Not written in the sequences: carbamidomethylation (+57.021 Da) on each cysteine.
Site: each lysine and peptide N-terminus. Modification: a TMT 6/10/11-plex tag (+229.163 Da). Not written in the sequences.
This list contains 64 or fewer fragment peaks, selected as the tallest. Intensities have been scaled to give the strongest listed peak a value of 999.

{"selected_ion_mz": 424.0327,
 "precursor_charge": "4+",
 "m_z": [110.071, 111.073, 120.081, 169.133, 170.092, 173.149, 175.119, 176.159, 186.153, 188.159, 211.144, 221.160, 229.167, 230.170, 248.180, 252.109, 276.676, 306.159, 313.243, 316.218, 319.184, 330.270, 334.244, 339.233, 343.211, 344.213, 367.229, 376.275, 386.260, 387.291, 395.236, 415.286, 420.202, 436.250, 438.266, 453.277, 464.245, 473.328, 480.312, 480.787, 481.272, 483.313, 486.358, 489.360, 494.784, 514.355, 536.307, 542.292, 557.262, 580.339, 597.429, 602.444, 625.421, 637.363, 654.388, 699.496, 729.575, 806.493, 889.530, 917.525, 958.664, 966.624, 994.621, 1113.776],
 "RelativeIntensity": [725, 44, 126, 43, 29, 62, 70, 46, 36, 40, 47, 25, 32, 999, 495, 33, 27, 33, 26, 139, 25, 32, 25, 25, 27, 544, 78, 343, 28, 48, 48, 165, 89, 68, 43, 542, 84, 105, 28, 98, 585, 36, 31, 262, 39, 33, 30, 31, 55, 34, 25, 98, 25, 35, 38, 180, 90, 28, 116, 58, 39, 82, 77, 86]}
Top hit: NHVGKPLLK [0.99]
Chemical formula: C70[13C]12H140N17[15N]3O17
Intensity explained: 68%
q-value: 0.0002
Precursor neutral mass: 1692.102 Da
Matched peaks: Imm-H (110.071); Imm-H isotope (111.073); int. PL (211.144); cleaved tag (230.170); a1 (316.218); b4(2+) (319.184); b1 (344.213); y1 (376.275); int. GK-28 (387.291); int. GK (415.286); a2 (453.277); b2-17 (464.245); b2 (481.272); y2 (489.360); int. VGK (514.355); b3 (580.339); y3 (602.444); int. GKPL (625.421); b4 (637.363); y4 (699.496); a5 (966.624); b5 (994.621); y6 (1113.776)

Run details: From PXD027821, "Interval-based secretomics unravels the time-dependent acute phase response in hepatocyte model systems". The sample was taken from Homo sapiens. Sample conditions: material: secretome (cell culture supernatant). Proteolytic enzyme: trypsin. Instrument of acquisition: Q Exactive.